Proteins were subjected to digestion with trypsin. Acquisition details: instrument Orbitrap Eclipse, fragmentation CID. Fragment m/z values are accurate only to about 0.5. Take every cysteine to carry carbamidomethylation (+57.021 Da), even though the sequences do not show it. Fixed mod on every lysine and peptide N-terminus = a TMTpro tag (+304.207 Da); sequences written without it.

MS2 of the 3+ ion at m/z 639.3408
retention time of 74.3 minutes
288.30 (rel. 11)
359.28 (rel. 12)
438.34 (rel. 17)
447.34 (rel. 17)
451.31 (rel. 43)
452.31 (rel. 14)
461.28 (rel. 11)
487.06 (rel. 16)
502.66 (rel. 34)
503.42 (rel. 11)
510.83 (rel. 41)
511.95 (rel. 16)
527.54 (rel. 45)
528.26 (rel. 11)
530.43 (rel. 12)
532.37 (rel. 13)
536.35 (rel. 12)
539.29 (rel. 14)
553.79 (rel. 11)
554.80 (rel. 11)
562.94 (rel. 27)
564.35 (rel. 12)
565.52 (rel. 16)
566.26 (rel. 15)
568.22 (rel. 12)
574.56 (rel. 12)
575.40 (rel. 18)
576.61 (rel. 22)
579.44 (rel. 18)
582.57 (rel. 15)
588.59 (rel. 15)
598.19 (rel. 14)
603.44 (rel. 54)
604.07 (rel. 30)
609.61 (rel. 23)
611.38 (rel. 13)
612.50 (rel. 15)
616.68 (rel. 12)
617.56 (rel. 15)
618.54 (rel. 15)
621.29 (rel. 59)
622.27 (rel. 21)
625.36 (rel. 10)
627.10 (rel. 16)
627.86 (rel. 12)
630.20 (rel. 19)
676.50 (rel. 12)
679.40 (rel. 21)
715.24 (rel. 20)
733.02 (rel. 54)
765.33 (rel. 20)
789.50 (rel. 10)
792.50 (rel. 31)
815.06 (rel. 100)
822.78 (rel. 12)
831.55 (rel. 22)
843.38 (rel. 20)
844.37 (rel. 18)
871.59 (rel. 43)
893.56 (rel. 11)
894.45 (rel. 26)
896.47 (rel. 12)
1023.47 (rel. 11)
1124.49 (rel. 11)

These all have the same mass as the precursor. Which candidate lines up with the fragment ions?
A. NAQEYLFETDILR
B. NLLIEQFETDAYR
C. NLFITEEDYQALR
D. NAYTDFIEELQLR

C: NLFITEEDYQALR.

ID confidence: confident
Marked peaks: 288.30 is y2; 359.28 is y3; 532.37 is b2; 562.94 is y9^2+; 576.61 is b7^2+; 679.40 is b3; 765.33 is y6; 792.50 is b4; 815.06 is b11^2+; 871.59 is b12^2+; 893.56 is b5; 894.45 is y7; 1023.47 is y8; 1124.49 is y9